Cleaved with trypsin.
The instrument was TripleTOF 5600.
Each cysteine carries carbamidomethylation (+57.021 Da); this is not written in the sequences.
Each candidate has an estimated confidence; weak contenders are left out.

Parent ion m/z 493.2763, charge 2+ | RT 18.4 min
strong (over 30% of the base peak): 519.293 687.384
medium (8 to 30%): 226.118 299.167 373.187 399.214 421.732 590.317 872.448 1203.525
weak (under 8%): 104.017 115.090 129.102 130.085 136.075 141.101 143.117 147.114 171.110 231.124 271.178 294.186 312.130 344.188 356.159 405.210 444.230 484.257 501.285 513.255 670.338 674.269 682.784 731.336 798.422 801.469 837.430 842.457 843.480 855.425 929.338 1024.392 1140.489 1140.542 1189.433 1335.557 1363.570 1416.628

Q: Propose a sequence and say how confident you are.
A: IGQPAPQFK (high)

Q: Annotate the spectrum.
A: 687.384 [y6], 519.293 [y4], 872.448 [y8], 226.118 [int. QP], 299.167 [b3], 373.187 [int. PQF], 798.422 [y7-NH3], 129.102 [y1-H2O], 405.210 [y3-NH3], 271.178 [a3], 855.425 [y8-NH3], 294.186 [y2], 501.285 [y4-H2O], 147.114 [y1], 130.085 [y1-NH3], 143.117 [a2], 171.110 [b2]

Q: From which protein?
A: Peroxiredoxin-2 (A0A8C2H773), residues 62 to 70; number of other genes with the same peptide: 10.

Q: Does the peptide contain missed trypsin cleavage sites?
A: None present.

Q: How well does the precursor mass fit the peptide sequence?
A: The theoretical value, m/z 493.2769, yields a relative error of -1.2 ppm.